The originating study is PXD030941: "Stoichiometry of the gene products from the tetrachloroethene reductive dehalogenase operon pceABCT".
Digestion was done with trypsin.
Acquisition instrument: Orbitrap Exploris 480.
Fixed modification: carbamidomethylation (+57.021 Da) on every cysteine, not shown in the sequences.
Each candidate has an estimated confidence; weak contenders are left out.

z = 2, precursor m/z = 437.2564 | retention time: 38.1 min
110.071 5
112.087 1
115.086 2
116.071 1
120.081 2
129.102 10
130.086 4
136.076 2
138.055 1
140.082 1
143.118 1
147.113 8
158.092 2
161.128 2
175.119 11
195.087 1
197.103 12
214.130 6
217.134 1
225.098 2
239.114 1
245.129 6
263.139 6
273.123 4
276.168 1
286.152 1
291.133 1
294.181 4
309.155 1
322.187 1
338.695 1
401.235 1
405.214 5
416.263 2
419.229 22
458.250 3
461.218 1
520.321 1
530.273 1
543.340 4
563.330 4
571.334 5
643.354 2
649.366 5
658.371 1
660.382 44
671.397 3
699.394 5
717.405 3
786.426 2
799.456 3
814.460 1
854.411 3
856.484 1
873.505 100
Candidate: GRPFIQR
Probability: 0.98
Could also be: none close
Mods: none
Elemental formula: C39H64N14O9
Precursor mass error: +0.2 ppm
Matched intensity: 64%
Cleavages seen: 5 of 6
Order not fixed by the main ion series: G1-R2
Explained peaks: 873.505 -> prec, 660.382 -> y5, 197.103 -> b2-NH3, 175.119 -> y1, 214.130 -> b2, 571.334 -> b5, 699.394 -> b6, 543.340 -> a5, 563.330 -> y4, 799.456 -> y6-NH3, 458.250 -> b4, 671.397 -> a6, 120.081 -> imm F, 643.354 -> y5-NH3, 158.092 -> y1-NH3, 416.263 -> y3, 112.087 -> imm R-NH3, 286.152 -> y2-NH3